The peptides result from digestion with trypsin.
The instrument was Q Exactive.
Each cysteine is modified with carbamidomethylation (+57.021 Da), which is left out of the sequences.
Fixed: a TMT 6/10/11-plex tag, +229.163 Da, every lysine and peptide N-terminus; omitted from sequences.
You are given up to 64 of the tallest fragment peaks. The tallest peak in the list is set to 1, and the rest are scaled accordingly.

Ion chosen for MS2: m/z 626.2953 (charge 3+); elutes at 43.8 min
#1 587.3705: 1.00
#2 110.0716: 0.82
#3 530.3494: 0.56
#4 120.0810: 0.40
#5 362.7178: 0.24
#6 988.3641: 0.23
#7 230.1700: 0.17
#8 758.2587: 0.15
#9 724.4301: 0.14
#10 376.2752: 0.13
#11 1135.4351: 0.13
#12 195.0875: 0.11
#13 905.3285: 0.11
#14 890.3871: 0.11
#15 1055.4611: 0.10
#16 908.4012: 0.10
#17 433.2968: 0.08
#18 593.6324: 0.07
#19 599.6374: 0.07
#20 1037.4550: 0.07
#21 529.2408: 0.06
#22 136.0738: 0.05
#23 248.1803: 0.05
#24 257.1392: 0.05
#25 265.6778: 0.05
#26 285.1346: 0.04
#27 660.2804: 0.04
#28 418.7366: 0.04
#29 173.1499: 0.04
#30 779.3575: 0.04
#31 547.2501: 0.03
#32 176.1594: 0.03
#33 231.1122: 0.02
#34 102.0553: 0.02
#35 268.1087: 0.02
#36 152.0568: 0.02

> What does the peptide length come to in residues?
Residues: 12.

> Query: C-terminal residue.
The residue is lysine (K).

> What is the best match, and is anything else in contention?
{"S(ph)DDMFTFHGPGK": "near certain"}

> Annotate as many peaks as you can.
587.37 = y4, 110.07 = immonium H, 530.35 = y3, 120.08 = immonium F, 362.72 = y5²⁺, 988.36 = b6-H2O, 230.17 = tag ion, 758.26 = b4, 724.43 = y5, 376.28 = y1, 1135.44 = b7-H2O, 195.09 = int. HG, 905.33 = b5, 1055.46 = b7-H3PO4, 908.40 = b6-H3PO4, 433.30 = y2, 593.63 = p-H3PO4³⁺, 529.24 = b3-H3PO4, 257.14 = int. FH-CO, 265.68 = y3²⁺, 285.13 = int. FH, 660.28 = b4-H3PO4

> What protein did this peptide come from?
E3 SUMO-protein ligase RanBP2 (RANBP2, P49792), residues 1128 to 1139.